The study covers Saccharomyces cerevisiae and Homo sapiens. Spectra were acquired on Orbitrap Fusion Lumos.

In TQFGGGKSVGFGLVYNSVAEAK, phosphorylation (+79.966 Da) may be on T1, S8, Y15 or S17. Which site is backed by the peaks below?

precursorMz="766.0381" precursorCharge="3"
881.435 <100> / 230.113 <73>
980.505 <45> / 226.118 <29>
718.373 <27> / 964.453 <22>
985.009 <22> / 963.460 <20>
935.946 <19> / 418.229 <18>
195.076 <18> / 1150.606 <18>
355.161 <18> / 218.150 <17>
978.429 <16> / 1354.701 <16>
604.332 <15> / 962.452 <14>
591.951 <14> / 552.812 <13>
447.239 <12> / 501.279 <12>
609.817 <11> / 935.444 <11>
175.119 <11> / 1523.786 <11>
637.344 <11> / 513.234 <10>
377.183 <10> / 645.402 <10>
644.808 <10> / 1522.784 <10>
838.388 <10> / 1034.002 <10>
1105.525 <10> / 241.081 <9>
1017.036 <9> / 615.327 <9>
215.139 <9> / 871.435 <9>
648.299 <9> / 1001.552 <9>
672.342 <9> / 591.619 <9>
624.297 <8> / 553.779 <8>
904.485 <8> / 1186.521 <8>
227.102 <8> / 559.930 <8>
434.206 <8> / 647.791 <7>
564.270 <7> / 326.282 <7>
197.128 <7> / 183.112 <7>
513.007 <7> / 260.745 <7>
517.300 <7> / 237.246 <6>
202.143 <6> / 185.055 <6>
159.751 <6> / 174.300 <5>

Agreement with b2 at 230.113, b3 at 377.183 and y20^2 at 1034.002 is found for S8 but not for T1. ion(s): y9 at 980.505, y11 at 1150.606 and y13 at 1354.701 | fits: S8 | does not fit: Y15. Modification at S8 explains y9 at 980.505, y11 at 1150.606 and y13 at 1354.701; modification at S17 does not. The location is S8: TQFGGGKS(ph)VGFGLVYNSVAEAK.

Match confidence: 0.99
Peaks accounted for:
881.435,y8
230.113,b2
980.505,y9
718.373,y7
985.009,y20-98^2
418.229,y4
1150.606,y11
218.150,y2
1354.701,y13
604.332,y6
609.817,b13-98^2
1523.786,y15-98 isotope
377.183,b3
1522.784,y15-98
838.388,b16-17^2
1034.002,y20^2
434.206,b4
517.300,y5